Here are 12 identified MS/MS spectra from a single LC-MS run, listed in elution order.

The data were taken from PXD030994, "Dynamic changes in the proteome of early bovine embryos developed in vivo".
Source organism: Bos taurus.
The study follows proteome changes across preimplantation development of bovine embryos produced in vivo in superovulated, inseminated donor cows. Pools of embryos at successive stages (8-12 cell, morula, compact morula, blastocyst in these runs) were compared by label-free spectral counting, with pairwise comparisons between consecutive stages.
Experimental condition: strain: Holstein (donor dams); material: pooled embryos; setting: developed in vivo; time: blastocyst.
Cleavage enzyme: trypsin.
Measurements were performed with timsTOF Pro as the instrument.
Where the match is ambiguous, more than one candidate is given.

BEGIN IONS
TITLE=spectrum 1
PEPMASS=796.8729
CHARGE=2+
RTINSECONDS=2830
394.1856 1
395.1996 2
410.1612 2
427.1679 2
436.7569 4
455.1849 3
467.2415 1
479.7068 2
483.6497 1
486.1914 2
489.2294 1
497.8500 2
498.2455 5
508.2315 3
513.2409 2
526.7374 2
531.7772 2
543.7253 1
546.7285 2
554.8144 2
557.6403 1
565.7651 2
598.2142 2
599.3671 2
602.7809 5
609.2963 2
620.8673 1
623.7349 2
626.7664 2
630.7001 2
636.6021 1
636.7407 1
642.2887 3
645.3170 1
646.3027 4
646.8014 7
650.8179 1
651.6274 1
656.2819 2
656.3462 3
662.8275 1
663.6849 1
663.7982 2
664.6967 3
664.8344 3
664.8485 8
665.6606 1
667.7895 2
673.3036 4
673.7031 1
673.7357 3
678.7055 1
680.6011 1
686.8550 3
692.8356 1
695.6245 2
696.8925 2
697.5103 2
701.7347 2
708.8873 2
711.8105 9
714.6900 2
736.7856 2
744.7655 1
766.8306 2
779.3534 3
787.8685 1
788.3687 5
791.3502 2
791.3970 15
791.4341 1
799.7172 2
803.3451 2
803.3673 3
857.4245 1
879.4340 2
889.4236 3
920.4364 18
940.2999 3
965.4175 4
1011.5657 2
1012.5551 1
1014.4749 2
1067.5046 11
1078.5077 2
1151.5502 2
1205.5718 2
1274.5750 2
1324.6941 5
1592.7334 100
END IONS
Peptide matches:
- VAMSHFEPNEYIR | probable, 90%
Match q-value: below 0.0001
Protein match: Aconitate hydratase, mitochondrial (ACO2, P20004)
Observed mass: 1591.731 Da
Ions assigned:
508.2315	b5-H2O
602.7809	y9++
646.3027	y10++
673.3036	b6
711.8105	y11++
787.8685	p-H2O++
791.3970	y6
920.4364	y7
1067.5046	y8
1274.5750	y10-NH3
1592.7334	p

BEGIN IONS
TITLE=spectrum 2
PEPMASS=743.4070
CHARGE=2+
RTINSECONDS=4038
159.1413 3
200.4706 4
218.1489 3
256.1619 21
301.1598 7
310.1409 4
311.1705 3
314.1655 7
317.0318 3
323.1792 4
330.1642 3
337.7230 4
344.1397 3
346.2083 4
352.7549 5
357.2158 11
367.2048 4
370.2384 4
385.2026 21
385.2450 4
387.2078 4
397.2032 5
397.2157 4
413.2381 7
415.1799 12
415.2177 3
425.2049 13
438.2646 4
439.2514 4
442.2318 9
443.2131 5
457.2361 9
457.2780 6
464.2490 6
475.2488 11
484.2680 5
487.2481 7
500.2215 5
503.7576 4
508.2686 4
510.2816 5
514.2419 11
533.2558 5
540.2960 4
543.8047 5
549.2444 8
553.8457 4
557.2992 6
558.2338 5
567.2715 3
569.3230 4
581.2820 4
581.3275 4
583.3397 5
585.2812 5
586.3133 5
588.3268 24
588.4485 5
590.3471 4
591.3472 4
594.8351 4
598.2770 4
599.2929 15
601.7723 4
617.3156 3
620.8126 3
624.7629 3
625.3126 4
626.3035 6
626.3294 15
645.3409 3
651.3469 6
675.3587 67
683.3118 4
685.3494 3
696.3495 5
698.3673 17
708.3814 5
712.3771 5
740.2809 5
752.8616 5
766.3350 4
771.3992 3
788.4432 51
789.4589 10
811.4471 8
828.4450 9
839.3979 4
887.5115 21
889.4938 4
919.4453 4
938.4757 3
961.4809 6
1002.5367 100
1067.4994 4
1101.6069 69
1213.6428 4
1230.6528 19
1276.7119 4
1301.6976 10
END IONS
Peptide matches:
- ALAEVDVISLEQAK | confident, 99%
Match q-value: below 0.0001
Protein match: WD repeat-containing protein 46 (WDR46, Q5EA82)
Observed mass: 1484.799 Da
Ions assigned:
218.1489	y2
256.1619	b3
314.1655	internal-LAE
330.1642	internal-SLE
344.1397	internal-EVD
346.2083	y3
367.2048	b4-H2O
385.2026	b4
413.2381	internal-LAEV
415.1799	internal-AEVD
415.2177	internal-DVIS
457.2361	y4-H2O
475.2488	y4
484.2680	b5
581.2820	b6-H2O
588.3268	y5
599.2929	b6
651.3469	y12++
675.3587	y6
698.3673	b7
788.4432	y7
811.4471	b8
887.5115	y8
1002.5367	y9
1101.6069	y10
1213.6428	y11-NH3
1230.6528	y11
1301.6976	y12

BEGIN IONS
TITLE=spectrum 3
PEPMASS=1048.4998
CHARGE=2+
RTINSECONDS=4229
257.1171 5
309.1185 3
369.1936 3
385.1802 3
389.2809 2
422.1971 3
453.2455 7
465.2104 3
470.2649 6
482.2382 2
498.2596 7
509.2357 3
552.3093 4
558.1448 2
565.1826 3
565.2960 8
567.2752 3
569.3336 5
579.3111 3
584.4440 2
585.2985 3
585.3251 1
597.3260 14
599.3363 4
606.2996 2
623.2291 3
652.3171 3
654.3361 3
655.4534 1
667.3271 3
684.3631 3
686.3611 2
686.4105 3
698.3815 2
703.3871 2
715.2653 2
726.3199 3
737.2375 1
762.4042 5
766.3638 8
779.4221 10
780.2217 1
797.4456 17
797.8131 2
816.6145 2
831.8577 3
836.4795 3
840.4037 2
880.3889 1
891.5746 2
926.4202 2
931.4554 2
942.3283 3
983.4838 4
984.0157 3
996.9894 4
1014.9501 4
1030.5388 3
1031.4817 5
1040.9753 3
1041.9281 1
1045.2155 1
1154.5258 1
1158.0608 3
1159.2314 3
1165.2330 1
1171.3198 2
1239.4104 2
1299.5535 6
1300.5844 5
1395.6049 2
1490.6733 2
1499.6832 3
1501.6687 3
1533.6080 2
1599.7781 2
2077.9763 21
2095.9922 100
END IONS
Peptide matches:
- QGAQIVSLPEC(+57.02)FNSPYGTK | probable, 90%
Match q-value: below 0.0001
Protein match: Omega-amidase NIT2 (NIT2, Q2T9R6)
Observed mass: 2094.985 Da
Ions assigned:
257.1171	b3
385.1802	b4
470.2649	a5
498.2596	b5
565.2960	y5
569.3336	a6
579.3111	b6-H2O
597.3260	b6
652.3171	y6
667.3271	b7-NH3
684.3631	b7
766.3638	y7
779.4221	b8-H2O
797.4456	b8
1299.5535	y11
1395.6049	y12-NH3
1499.6832	y13
2095.9922	p

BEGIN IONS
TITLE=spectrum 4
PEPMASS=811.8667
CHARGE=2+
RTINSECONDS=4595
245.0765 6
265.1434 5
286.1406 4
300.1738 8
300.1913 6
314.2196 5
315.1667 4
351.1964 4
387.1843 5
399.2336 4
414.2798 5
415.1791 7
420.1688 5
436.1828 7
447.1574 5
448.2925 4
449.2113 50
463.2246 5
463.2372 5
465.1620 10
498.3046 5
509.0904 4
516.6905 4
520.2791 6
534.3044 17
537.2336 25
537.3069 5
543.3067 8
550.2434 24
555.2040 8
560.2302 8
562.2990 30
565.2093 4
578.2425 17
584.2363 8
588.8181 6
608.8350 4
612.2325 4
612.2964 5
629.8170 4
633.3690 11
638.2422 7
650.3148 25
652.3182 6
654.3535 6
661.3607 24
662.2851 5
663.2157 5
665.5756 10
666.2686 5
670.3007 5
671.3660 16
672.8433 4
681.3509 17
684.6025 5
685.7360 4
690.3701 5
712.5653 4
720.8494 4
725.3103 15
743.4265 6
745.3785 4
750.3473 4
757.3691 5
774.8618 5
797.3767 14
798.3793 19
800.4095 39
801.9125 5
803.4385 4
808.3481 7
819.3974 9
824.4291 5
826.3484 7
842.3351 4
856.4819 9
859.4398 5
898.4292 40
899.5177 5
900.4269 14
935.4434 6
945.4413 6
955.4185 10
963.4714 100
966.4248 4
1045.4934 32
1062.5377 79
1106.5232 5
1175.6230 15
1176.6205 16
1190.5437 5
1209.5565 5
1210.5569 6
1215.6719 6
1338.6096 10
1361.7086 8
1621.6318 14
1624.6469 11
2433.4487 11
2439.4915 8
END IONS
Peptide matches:
- IGDEYFTFITEC(+57.02)K | confident, 99%
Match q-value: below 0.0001
Protein match: T-complex protein 1 subunit gamma (CCT3, Q3T0K2)
Observed mass: 1621.719 Da
Ions assigned:
286.1406	b3
387.1843	a4
415.1791	b4
436.1828	y3
465.1620	internal-GDEY
537.2336	y4
555.2040	internal-DEYF
560.2302	b5-H2O
578.2425	b5
650.3148	y5
725.3103	b6
797.3767	y6
808.3481	b7-H2O
826.3484	b7
898.4292	y7
955.4185	b8-H2O
1045.4934	y8
1190.5437	y9-H2O
Looks chimeric with: YVWLVYEQEGPLK/2 at m/z 812.42, with y5 543.3067, b4 562.2990, y6 671.3660, y7 800.4095, b6 824.4291, y8 963.4714, y9 1062.5377, y10 1175.6230, y11 1361.7086

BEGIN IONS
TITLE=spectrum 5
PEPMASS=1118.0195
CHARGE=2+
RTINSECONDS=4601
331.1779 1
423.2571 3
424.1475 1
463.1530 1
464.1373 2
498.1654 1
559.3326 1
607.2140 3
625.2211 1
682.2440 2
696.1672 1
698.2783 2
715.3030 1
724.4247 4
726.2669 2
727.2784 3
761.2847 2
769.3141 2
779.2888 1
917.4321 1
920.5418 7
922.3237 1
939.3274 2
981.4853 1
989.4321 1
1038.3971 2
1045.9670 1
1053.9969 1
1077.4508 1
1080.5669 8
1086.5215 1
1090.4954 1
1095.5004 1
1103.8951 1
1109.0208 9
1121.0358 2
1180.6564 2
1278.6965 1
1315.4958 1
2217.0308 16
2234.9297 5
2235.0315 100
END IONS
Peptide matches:
- EM(+15.99)FGSGTAC(+57.02)VVC(+57.02)PVSTILYK | probable, 90%
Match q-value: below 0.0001
Protein match: Branched-chain-amino-acid aminotransferase (BCAT1, A0AAA9SX45)
Observed mass: 2234.024 Da
Ions assigned:
423.2571	y3
424.1475	b3
463.1530	b4-H2O
607.2140	b6-H2O
625.2211	b6
724.4247	y6
726.2669	b7
779.2888	b8-H2O
920.5418	y8
939.3274	b9-H2O
1038.3971	b10-H2O
1080.5669	y9
1109.0208	p-H2O++
1278.6965	y11
1315.4958	b12
2235.0315	p

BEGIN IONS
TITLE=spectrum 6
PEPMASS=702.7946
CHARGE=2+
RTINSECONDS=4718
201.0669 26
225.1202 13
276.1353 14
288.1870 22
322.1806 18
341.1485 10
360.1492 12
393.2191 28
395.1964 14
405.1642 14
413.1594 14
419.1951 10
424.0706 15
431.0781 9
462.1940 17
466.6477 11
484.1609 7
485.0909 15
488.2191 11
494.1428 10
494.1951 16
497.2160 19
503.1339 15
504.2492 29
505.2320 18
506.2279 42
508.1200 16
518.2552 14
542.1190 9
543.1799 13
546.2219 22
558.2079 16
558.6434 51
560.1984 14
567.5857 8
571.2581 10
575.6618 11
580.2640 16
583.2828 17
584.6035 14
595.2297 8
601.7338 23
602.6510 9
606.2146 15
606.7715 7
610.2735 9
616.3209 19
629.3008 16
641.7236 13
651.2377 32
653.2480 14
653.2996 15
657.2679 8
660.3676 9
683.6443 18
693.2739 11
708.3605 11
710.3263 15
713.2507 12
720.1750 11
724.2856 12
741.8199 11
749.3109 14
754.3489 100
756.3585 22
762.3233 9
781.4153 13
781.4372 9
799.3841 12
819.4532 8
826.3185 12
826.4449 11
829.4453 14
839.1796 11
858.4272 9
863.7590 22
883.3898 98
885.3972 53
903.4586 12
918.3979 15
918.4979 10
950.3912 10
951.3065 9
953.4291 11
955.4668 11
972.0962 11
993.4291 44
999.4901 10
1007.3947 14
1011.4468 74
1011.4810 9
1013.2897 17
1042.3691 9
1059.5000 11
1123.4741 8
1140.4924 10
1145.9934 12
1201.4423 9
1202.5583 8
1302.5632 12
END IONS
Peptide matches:
- DMFQETMEAFR | confident, 99%
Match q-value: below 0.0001
Protein match: Myosin-9 (MYH9, F1MQ37)
Observed mass: 1403.575 Da
Ions assigned:
322.1806	y2
393.2191	y3
504.2492	y4-H2O
505.2320	y4-NH3
506.2279	y8++
651.2377	b5
653.2996	y5
754.3489	y6
883.3898	y7
993.4291	y8-H2O
1011.4468	y8

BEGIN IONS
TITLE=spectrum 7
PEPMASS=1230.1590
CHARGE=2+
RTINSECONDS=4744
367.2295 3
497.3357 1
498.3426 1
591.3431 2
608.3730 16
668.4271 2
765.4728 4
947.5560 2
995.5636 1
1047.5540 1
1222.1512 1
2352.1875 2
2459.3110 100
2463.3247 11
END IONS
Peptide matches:
- APVVLQPELTASEEETPPPLLTK | probable, 90%
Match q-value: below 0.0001
Protein match: Apoptotic chromatin condensation inducer 1 (ACIN1, A0ABI0NNR2)
Observed mass: 2458.303 Da
Ions assigned:
367.2295	b4
591.3431	b6-NH3
608.3730	b6
668.4271	y6
765.4728	y7
947.5560	b9
995.5636	y9
2459.3110	p

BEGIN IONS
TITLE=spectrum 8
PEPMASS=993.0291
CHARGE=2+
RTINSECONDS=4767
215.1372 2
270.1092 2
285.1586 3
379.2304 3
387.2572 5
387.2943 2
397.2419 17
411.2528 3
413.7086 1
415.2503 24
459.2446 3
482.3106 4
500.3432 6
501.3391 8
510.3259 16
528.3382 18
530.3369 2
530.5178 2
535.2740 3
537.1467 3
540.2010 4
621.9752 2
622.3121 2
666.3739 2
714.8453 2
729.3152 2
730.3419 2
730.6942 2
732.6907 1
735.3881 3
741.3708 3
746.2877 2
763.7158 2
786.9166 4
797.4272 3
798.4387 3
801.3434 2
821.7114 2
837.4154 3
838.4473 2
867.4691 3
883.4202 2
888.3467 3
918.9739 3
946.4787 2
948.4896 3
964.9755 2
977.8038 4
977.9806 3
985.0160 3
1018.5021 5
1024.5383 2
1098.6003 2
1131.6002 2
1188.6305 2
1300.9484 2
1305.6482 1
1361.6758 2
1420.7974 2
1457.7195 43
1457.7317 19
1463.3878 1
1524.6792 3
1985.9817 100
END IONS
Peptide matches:
- TVTLIPGDGIGPEISAAVM(+15.99)K | probable, 90%
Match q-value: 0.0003
Protein match: Isocitrate dehydrogenase [NAD] subunit alpha, mitochondrial (IDH3A, P41563)
Observed mass: 1984.044 Da
Ions assigned:
270.1092	internal-PGD
387.2572	a4
397.2419	b4-H2O
415.2503	b4
500.3432	a5
510.3259	b5-H2O
528.3382	b5
622.3121	y6
735.3881	y7
797.4272	b8
1018.5021	y10
1131.6002	y11
1188.6305	y12
1457.7317	y15

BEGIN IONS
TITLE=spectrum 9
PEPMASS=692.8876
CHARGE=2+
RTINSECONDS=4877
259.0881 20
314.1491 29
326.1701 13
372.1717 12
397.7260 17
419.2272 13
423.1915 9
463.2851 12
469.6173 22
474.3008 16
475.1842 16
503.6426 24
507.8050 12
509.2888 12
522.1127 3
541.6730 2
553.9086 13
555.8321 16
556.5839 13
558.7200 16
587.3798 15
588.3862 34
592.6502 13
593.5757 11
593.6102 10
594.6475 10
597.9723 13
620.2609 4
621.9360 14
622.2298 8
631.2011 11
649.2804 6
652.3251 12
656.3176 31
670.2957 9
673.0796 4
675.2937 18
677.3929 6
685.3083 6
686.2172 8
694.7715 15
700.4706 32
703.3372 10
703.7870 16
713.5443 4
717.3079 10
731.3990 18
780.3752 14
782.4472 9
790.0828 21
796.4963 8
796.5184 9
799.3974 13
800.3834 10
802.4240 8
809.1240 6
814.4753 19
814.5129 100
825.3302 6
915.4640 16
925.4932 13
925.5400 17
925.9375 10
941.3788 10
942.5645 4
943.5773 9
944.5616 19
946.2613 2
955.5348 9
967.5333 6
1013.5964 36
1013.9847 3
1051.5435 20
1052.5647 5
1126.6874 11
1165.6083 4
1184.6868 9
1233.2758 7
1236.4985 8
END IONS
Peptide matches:
- EEIAQNILSLVR | confident, 99%
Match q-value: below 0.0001
Protein match: URB2 ribosome biosis homolog (URB2, F1MJR1)
Observed mass: 1383.761 Da
Ions assigned:
259.0881	b2
372.1717	b3
474.3008	y4
587.3798	y5
685.3083	b6
700.4706	y6
780.3752	b7-H2O
796.4963	y7-H2O
814.5129	y7
925.5400	y8-NH3
942.5645	y8
1013.5964	y9
1126.6874	y10

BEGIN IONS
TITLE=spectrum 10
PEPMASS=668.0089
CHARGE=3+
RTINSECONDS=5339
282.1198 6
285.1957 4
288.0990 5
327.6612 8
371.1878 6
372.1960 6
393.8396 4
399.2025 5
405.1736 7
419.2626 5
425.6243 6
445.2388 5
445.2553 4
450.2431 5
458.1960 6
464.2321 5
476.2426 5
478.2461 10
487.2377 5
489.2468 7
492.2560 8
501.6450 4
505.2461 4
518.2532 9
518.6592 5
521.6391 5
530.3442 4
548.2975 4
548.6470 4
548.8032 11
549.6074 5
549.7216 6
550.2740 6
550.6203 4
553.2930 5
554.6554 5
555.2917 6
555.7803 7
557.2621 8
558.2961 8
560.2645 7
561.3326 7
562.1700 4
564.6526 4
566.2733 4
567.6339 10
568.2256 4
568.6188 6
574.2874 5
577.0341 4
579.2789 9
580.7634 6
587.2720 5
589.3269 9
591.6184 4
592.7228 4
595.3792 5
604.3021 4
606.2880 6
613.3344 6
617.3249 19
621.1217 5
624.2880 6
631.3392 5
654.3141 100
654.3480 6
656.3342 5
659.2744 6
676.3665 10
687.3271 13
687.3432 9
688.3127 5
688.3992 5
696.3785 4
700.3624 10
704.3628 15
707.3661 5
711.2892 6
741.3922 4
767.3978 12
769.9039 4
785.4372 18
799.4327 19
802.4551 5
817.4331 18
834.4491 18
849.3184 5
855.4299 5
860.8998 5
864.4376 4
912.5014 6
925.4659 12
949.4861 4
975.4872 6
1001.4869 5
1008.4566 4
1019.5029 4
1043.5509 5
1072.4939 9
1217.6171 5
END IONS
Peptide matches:
- LEQFVSLLM(+15.99)ASIPVSGHTG | confident, 99%
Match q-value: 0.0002
Observed mass: 2001.005 Da
Ions assigned:
327.6612	y7++
371.1878	b3
405.1736	internal-EQF
458.1960	y5
518.2532	b4
557.2621	y6
579.2789	internal-PVSGHT
589.3269	a5
617.3249	b5
654.3141	y7
687.3271	b6-NH3
704.3628	b6
767.3978	y8
799.4327	b7-H2O
817.4331	b7
912.5014	b8-H2O
925.4659	y10
1072.4939	y11
1217.6171	b11-H2O

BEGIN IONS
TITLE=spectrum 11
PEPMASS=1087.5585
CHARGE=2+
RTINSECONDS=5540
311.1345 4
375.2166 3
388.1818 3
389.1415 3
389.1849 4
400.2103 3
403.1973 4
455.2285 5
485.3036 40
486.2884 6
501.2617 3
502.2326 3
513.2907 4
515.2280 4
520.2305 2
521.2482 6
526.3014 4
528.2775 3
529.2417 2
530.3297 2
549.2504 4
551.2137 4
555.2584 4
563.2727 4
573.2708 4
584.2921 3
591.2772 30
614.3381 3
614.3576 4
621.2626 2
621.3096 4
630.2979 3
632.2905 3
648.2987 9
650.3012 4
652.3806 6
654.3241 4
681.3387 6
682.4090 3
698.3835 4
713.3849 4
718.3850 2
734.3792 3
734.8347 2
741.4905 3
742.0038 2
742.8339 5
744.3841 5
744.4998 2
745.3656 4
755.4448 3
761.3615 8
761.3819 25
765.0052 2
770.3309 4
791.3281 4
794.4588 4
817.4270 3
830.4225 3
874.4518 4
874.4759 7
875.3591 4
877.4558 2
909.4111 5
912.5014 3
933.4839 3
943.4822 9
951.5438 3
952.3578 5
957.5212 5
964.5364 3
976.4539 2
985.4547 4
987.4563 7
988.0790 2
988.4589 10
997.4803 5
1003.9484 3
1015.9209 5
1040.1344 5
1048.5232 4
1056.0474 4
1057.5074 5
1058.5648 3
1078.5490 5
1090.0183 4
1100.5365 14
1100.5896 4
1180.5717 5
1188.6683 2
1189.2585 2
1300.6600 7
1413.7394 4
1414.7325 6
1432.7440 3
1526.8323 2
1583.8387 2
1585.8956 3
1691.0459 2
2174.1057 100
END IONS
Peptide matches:
- M(+15.99)ITSAAGIISLLDEEEPQLK | probable, 90%
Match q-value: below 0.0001
Protein match: ATP-dependent 20 S proteasome activator (Q9TRB0)
Observed mass: 2173.102 Da
Ions assigned:
485.3036	y4
502.2326	b5-H2O
520.2305	b5
573.2708	b6-H2O
591.2772	b6
614.3576	y5
630.2979	b7-H2O
648.2987	b7
761.3819	b8
874.4759	b9
943.4822	b10-H2O
957.5212	y18++
987.4563	y8
1078.5490	p-H2O++
1100.5365	y9
1300.6600	y11
1413.7394	y12
1414.7325	y12 isotope
1526.8323	y13
1583.8387	y14
2174.1057	p

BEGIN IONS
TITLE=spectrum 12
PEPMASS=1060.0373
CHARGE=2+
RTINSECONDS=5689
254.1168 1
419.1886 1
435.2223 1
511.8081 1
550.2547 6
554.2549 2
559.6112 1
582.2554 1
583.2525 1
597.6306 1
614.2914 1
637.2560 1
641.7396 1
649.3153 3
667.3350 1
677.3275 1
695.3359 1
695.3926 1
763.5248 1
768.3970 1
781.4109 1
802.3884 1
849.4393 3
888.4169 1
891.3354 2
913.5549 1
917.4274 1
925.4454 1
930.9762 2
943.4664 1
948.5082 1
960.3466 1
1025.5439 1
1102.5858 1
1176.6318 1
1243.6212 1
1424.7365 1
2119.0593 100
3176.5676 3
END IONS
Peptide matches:
- YPGTYLTFEVVSLVPYDR | probable, 90%
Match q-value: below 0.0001
Protein match: Xaa-Pro aminopeptidase 2 (XPNPEP2, E1B735)
Observed mass: 2118.060 Da
Ions assigned:
419.1886	b4
550.2547	y4
554.2549	a5
582.2554	b5
649.3153	y5
677.3275	b6-H2O
695.3359	b6
849.4393	y7
925.4454	b8-H2O
943.4664	b8
948.5082	y8
1176.6318	y10
1424.7365	y12
2119.0593	p